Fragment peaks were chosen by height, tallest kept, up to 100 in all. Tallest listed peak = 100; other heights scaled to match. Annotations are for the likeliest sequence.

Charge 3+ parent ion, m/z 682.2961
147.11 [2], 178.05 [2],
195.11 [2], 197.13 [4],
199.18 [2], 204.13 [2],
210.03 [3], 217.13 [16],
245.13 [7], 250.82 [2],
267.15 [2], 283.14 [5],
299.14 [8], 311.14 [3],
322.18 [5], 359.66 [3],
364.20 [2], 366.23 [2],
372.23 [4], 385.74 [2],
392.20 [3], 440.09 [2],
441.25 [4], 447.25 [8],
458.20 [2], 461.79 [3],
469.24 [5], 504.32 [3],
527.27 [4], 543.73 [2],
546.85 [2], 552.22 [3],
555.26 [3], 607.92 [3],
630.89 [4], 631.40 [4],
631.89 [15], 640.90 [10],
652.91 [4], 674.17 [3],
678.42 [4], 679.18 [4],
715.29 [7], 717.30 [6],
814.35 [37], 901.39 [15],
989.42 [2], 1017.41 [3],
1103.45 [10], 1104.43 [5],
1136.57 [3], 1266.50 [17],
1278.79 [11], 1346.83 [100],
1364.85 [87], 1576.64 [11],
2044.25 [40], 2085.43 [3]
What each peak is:
- 147.11: y1
- 204.13: y2
- 717.30: y6
- 814.35: y7
- 901.39: y8
- 1103.45: y10
- 552.22: y10²⁺
- 1266.50: y11
- 715.29: y12²⁺
- 1576.64: y13
- 322.18: b3
- 469.24: b4
- 197.13: a2
- 441.25: a4
- 392.20: PFF internal
- 458.20: FFY internal
- 555.26: PFFY internal
Candidate: (pyro)-QLPFFYYSDSPC(cam)ESHGK - 0.99
PTMs: cyclisation to pyroglutamate on the N-terminus and carbamidomethylation on C12; Matched intensity: 26%; Backbone bonds with an ion: 10 of 16; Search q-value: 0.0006; Order not shown by the fragments: Q1-P3, S8-D9, C12-H15

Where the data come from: Protein cleavage by trypsin. These spectra were measured on Q Exactive Plus.